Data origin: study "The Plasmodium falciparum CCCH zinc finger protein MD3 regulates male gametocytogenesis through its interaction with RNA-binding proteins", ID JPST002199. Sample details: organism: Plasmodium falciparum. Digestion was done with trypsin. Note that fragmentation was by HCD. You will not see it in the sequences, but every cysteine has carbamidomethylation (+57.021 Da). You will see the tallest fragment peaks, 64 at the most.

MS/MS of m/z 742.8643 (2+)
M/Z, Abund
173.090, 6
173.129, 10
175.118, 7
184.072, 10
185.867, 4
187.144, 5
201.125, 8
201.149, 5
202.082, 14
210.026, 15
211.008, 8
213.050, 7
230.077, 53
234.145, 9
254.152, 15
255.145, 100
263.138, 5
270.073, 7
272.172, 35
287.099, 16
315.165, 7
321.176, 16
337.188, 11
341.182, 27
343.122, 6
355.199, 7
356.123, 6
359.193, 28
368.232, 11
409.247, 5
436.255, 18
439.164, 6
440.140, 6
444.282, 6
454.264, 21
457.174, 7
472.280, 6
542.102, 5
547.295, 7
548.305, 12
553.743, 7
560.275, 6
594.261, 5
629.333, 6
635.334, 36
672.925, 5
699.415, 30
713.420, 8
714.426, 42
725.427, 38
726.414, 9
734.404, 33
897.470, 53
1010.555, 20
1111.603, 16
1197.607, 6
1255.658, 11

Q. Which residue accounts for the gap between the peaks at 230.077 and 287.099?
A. Taking the difference yields 57.022, in agreement with glycine (G), residue mass 57.021.

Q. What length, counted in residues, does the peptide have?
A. Residue count: 14.

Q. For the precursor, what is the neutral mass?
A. Subtract 1.00728 from the m/z and multiply the result by 2: 1483.714 Da.

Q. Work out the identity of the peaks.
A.
ion	m/z
y(2) +SK	234.145
y(3) +S	321.176
y(5) +NL	548.305
y(6) +S	635.334
y(7) +V	734.404
y(8) +Y	897.470
y(9) +L	1010.555
y(10) +T	1111.603
y(12) +GS	1255.658
b(2) +ND	230.077
b(3) +G	287.099
y(7)-NH3²⁺	359.193
y(10)-H2O²⁺	547.295
b(2)-NH3	213.050
b(3)-NH3	270.073
b(4)-H2O	356.123
b(5)-H2O	457.174
a(2)	202.082
int SNL	315.165

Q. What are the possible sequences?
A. NDGSTLYVSNLSSK
Probability correct: 99%